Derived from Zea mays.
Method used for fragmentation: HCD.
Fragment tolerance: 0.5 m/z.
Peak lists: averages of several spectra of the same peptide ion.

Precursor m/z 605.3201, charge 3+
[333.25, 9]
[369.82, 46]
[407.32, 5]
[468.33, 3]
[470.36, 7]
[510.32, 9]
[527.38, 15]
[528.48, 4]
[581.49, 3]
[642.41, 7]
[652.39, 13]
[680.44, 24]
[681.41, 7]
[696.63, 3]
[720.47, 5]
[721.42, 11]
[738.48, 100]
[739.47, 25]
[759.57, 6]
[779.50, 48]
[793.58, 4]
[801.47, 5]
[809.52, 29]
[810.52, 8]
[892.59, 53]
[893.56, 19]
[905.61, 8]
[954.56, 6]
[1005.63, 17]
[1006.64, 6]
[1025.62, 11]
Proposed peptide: DAWHGLVLLAPNGHGTR, probability 0.99
Modified residues: none; Formula: C81H124N26O22; Calculated monoisotopic mass: 1812.9383 Da; Intensity explained: 90%; Stretches of unproven order: D1-H4, G5-L6, P11-N12, G15-R17
What each peak is:
333.25	y3
369.82	y7++
470.36	y4
510.32	b4
527.38	y5
528.48	y5 M+1
652.39	a6
680.44	b6
681.41	b6 M+1
720.47	y7-H2O
721.42	y7-NH3 or y14++
738.48	y7
739.47	y7 M+1
779.50	b7
809.52	y8
810.52	y8 M+1
892.59	b8
893.56	b8 M+1
905.61	y9-NH3
1005.63	b9
1006.64	b9 M+1